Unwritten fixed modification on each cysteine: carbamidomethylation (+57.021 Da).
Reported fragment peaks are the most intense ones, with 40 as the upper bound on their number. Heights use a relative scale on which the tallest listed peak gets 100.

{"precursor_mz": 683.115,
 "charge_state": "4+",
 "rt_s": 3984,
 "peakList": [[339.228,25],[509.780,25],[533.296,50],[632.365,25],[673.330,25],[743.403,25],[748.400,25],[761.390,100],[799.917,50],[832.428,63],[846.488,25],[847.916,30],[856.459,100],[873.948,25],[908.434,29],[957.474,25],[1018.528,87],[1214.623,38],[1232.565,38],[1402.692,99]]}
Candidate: QRGPDEEHLGILGPVIWAEVGDTIK [very likely, 90%]
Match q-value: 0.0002
From protein: Ceruloplasmin (Cp, Q61147)
Protein positions: 437-461
Taxon: Mus musculus
Measured neutral mass: 2728.431 Da
Residues the ladder does not order: Q1-G13, P14-V15, G21-K25
Peak identities:
533.296  y(5)
632.365  y(6)
743.403  y(7)-H2O
761.390  y(7)
799.917  b(15)^2
832.428  y(8)
856.459  b(16)^2
1018.528  y(9)
1214.623  y(23)-NH3^2
1402.692  b(13)

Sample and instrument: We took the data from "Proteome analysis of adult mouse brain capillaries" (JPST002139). The specimen is from Mus musculus. Sample details: time: adult. For digestion, trypsin was used. These spectra were measured on TripleTOF 5600.